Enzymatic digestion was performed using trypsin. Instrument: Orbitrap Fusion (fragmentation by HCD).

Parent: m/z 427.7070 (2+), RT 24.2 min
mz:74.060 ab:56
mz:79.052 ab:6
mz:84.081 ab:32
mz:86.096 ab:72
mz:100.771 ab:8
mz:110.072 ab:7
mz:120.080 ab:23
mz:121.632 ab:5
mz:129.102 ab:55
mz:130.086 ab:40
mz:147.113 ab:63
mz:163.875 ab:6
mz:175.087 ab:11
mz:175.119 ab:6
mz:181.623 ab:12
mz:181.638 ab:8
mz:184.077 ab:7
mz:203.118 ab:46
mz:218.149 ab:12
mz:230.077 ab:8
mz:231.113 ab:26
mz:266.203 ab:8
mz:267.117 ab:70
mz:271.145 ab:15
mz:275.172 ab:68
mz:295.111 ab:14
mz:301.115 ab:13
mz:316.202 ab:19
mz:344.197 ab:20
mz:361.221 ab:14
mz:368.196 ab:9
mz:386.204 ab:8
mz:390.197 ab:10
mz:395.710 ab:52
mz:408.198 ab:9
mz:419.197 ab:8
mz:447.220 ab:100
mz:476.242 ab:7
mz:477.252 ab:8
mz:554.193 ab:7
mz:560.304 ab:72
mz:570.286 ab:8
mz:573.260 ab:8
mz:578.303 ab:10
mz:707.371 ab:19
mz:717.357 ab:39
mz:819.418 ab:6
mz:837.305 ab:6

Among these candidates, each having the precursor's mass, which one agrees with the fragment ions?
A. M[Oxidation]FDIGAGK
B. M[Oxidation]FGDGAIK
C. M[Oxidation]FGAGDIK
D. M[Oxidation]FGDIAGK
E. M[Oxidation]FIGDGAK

M[Oxidation]FIGDGAK, option E.

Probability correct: 99%
Peak assignments: 147.113 y1 | 218.149 y2 | 275.172 y3 | 390.197 y4 | 447.220 y5 | 560.304 y6 | 707.371 y7 | 295.111 b2 | 408.198 b3 | 129.102 y1-H2O | 130.086 y1-NH3 | 231.113 b2-CH4SO | 344.197 b3-CH4SO | 267.117 a2 | 395.710 precursor-CH4SO(2+) | 419.197 precursor-NH3(2+) | 230.077 GDG internal | 301.115 GDGA internal | 84.081 imm K-NH3 | 86.096 imm L/I | 120.080 imm F